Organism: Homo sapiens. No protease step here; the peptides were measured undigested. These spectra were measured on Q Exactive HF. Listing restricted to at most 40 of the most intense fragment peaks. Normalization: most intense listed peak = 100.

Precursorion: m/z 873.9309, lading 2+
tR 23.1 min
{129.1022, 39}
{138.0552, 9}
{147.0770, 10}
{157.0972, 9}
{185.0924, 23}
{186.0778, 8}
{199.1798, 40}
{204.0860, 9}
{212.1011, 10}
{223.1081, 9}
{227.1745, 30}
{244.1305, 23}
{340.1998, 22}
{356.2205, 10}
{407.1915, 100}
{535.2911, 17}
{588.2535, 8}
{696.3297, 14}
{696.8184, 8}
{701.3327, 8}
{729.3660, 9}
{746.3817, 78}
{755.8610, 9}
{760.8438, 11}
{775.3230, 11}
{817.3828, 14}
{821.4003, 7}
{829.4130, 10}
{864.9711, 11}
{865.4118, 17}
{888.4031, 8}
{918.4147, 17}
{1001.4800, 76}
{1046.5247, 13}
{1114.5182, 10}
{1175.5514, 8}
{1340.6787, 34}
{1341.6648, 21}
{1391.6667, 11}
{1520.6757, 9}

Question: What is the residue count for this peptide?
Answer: Number of residues: 16.

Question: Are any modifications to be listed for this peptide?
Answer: No.

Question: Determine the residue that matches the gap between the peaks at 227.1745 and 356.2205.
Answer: The spacing comes out at 129.0460. That corresponds to glutamate (E), residue mass 129.0426.

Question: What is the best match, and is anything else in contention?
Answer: ILESEEKGDPNKPSGF
Assignment confidence: very strong, 99%

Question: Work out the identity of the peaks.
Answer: 223.1081 is y2 | 407.1915 is y4 | 535.2911 is y5 | 746.3817 is y7 | 918.4147 is y9 | 1046.5247 is y10 | 1175.5514 is y11 | 1391.6667 is y13 | 696.3297 is y13++ | 1520.6757 is y14 | 760.8438 is y14++ | 817.3828 is y15++ | 227.1745 is b2 | 356.2205 is b3 | 701.3327 is b6 | 1001.4800 is b9 | 1340.6787 is b12 | 729.3660 is y7-NH3 | 199.1798 is a2 | 865.4118 is parent-NH3++ | 157.0972 is internal PS-CO | 185.0924 is internal PS | 212.1011 is internal PN | 340.1998 is internal PNK

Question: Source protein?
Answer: PDZ and LIM domain protein 1 (PDLIM1, O00151), residues 222 to 237.